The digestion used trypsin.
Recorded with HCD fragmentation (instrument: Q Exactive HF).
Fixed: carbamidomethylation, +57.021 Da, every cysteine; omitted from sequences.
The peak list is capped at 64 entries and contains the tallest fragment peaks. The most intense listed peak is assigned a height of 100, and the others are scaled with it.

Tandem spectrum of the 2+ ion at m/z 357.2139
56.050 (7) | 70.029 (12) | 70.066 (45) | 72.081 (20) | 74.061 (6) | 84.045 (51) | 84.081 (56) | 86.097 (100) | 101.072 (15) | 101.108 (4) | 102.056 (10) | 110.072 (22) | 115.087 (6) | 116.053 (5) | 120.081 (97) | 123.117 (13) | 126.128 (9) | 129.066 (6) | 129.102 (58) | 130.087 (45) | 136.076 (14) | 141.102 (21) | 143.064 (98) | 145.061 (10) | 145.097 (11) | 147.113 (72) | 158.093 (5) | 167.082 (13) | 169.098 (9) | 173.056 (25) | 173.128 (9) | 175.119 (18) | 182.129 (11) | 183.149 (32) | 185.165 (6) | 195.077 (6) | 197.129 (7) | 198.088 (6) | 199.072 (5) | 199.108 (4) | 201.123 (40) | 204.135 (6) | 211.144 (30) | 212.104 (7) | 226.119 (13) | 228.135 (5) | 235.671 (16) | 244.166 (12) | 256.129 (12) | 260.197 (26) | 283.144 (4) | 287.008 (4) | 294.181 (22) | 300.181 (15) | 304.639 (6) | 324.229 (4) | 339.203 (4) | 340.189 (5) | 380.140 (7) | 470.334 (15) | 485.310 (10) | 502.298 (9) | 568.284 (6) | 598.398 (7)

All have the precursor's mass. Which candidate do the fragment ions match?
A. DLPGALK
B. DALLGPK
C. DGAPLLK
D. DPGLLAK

Answer: C
b and y ion matches: 4 for A, 3 for B, 6 for C and 2 for D.

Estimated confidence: very high
Assignments:
- 86.097: immonium L/I
- 147.113: y1
- 129.102: y1-H2O
- 84.081: immonium K-NH3
- 130.087: y1-NH3
- 70.066: immonium P
- 260.197: y2
- 173.056: b2
- 235.671: y4(2+)
- 470.334: y4
- 226.119: int. GAP
- 145.061: a2
- 598.398: y6
- 339.203: int. GAPL
- 101.108: immonium K
- 324.229: int. PLL